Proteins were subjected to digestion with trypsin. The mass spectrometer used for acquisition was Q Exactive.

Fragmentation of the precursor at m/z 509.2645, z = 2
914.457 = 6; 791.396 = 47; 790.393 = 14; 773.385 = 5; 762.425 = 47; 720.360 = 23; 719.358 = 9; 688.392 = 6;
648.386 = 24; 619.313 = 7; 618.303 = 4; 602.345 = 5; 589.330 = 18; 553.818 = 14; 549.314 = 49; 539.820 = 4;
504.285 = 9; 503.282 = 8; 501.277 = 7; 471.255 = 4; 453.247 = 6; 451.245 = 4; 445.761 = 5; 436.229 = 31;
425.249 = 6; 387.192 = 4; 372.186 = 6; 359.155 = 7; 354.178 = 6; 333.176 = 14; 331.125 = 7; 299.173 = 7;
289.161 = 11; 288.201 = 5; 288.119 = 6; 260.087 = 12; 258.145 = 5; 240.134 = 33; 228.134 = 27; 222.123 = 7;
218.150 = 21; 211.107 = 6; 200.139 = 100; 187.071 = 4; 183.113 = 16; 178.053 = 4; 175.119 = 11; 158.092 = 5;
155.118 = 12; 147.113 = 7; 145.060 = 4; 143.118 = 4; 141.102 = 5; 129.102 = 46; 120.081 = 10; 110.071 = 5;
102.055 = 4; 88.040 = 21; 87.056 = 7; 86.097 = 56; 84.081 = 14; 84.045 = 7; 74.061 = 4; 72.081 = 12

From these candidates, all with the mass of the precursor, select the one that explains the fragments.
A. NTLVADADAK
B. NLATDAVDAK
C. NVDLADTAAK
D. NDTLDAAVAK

Choose B, NLATDAVDAK. The b and y ion matches total 3 for A, 9 for B, 2 for C and 3 for D.

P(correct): 0.99
Explained peaks: imm V = 72.081, imm T = 74.061, imm K-NH3 = 84.081, imm L/I = 86.097, a1 = 87.056, imm D = 88.040, y1-H2O = 129.102, y1 = 147.113, a2 = 200.139, b2-NH3 = 211.107, y2 = 218.150, b2 = 228.134, internal-ATD = 288.119, b3 = 299.173, y3 = 333.176, internal-ATDA = 359.155, y8-NH3(2+) = 387.192, y5 = 503.282, y6 = 618.303, y7 = 719.358, y8 = 790.393